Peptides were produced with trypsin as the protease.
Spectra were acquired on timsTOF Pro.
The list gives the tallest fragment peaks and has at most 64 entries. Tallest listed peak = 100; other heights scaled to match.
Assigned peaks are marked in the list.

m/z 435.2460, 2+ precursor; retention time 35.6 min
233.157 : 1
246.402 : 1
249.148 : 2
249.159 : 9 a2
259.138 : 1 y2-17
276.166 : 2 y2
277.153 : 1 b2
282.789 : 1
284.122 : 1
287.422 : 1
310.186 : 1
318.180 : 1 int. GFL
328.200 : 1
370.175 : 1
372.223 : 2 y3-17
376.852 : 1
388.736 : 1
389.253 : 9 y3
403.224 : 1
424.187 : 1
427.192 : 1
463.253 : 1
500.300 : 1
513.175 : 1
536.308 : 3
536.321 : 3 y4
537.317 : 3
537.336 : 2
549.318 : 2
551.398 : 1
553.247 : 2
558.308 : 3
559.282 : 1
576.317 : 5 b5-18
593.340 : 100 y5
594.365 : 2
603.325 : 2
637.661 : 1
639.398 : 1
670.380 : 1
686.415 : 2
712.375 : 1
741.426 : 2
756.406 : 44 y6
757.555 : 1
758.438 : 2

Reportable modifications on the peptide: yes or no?
No, none.

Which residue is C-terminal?
R, arginine.

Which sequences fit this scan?
LYGFLTR
Estimated confidence: 99%

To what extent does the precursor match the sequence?
The calculated value is m/z 435.2476, and the resulting error is -3.7 ppm.